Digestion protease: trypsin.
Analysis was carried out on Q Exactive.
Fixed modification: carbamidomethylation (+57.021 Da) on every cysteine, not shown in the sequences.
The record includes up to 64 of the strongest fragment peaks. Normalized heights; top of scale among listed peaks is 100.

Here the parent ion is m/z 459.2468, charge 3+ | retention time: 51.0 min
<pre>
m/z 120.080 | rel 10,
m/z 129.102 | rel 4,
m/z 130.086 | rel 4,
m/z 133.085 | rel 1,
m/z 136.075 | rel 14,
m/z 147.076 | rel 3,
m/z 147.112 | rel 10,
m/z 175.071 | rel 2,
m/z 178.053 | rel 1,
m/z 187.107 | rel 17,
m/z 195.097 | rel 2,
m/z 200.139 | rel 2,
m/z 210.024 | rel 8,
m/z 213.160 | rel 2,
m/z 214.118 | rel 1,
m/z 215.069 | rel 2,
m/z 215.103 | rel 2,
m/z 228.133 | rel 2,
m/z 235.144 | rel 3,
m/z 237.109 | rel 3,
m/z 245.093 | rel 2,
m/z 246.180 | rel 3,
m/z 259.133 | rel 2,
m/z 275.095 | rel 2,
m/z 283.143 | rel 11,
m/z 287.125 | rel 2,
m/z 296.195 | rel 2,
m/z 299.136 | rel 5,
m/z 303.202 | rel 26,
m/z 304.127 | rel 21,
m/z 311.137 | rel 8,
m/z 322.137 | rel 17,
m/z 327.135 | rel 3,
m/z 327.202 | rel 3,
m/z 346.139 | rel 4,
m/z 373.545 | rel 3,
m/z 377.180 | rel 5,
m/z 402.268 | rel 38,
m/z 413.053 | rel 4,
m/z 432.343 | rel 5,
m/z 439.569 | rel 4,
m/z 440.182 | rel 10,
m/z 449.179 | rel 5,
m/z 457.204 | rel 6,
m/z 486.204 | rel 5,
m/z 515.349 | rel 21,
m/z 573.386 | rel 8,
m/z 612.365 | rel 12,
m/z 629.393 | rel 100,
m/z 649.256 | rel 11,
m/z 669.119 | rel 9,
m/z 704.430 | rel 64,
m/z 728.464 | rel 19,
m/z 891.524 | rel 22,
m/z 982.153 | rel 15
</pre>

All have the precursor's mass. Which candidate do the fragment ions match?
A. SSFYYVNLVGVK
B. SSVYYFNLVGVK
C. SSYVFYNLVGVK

Result: A, SSFYYVNLVGVK. Counting the matched b and y ions gives 10 for A, 7 for B and 7 for C.

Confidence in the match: secure, 99%
Ions assigned: 629.393 = y6; 402.268 = y4; 303.202 = y3; 891.524 = y8; 304.127 = b3-18; 515.349 = y5; 728.464 = y7; 322.137 = b3; 136.075 = immonium Y; 612.365 = y6-17; 283.143 = FY-28 internal; 147.112 = y1; 120.080 = immonium F; 311.137 = FY internal; 377.180 = YVN internal; 129.102 = y1-18; 130.086 = y1-17; 147.076 = a2; 246.180 = y2; 327.202 = VNL internal; 200.139 = NL-28 internal; 228.133 = NL internal; 175.071 = b2; 213.160 = LV internal; 214.118 = VN internal